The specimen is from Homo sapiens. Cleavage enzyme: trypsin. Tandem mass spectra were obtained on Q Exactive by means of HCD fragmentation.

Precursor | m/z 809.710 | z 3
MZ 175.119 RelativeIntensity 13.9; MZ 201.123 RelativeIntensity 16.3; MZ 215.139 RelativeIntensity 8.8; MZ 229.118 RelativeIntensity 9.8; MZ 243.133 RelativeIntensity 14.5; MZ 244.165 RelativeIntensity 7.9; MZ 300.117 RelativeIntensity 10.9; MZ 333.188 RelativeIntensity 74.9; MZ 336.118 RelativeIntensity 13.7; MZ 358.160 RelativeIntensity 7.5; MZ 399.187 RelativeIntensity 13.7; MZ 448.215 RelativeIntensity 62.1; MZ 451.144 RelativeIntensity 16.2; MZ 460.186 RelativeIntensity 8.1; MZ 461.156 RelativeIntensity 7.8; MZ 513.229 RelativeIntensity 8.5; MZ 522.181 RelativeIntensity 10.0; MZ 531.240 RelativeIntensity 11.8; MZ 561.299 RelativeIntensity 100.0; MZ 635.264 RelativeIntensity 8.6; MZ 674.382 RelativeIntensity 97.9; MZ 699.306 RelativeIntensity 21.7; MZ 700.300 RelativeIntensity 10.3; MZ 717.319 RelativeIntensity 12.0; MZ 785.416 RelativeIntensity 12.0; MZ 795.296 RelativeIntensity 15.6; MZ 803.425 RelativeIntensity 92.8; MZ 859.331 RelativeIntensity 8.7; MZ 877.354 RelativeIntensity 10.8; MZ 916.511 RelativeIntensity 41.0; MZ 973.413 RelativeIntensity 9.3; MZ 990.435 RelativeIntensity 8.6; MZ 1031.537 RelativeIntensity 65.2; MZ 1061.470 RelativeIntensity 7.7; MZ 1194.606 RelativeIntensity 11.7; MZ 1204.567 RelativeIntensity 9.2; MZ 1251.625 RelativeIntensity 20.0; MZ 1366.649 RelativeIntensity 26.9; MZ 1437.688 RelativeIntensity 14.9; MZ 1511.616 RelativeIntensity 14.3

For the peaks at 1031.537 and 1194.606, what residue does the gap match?
Spacing 163.069 -> tyrosine (Y), residue mass 163.063.

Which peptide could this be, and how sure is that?
ETSVNWC(cam)LADGYDLEILDGTR, probability 99%

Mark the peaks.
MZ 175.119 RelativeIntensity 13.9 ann y1+; MZ 201.123 RelativeIntensity 16.3 ann internal DL-CO; MZ 215.139 RelativeIntensity 8.8 ann internal LE-CO; MZ 229.118 RelativeIntensity 9.8 ann internal DL; MZ 243.133 RelativeIntensity 14.5 ann internal LE; MZ 244.165 RelativeIntensity 7.9 ann unknown; MZ 300.117 RelativeIntensity 10.9 ann b3-H2O+; MZ 333.188 RelativeIntensity 74.9 ann y3+; MZ 336.118 RelativeIntensity 13.7 ann internal DGY; MZ 358.160 RelativeIntensity 7.5 ann internal DLE; MZ 399.187 RelativeIntensity 13.7 ann b4-H2O+; MZ 448.215 RelativeIntensity 62.1 ann y4+; MZ 451.144 RelativeIntensity 16.2 ann internal DGYD; MZ 460.186 RelativeIntensity 8.1 ann internal C(cam)LAD; MZ 461.156 RelativeIntensity 7.8 ann unknown; MZ 513.229 RelativeIntensity 8.5 ann b5-H2O+; MZ 522.181 RelativeIntensity 10.0 ann unknown; MZ 531.240 RelativeIntensity 11.8 ann b5+; MZ 561.299 RelativeIntensity 100.0 ann y5+; MZ 635.264 RelativeIntensity 8.6 ann unknown; MZ 674.382 RelativeIntensity 97.9 ann y6+; MZ 699.306 RelativeIntensity 21.7 ann b6-H2O+; MZ 700.300 RelativeIntensity 10.3 ann b6-NH3+; MZ 717.319 RelativeIntensity 12.0 ann b6+; MZ 785.416 RelativeIntensity 12.0 ann y7-H2O+; MZ 795.296 RelativeIntensity 15.6 ann unknown; MZ 803.425 RelativeIntensity 92.8 ann y7+; MZ 859.331 RelativeIntensity 8.7 ann unknown; MZ 877.354 RelativeIntensity 10.8 ann b7+; MZ 916.511 RelativeIntensity 41.0 ann y8+; MZ 973.413 RelativeIntensity 9.3 ann b8-NH3+; MZ 990.435 RelativeIntensity 8.6 ann b8+; MZ 1031.537 RelativeIntensity 65.2 ann y9+; MZ 1061.470 RelativeIntensity 7.7 ann b9+; MZ 1194.606 RelativeIntensity 11.7 ann y10+; MZ 1204.567 RelativeIntensity 9.2 ann unknown; MZ 1251.625 RelativeIntensity 20.0 ann y11+; MZ 1366.649 RelativeIntensity 26.9 ann y12+; MZ 1437.688 RelativeIntensity 14.9 ann y13+; MZ 1511.616 RelativeIntensity 14.3 ann b13+

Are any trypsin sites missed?
Zero missed sites.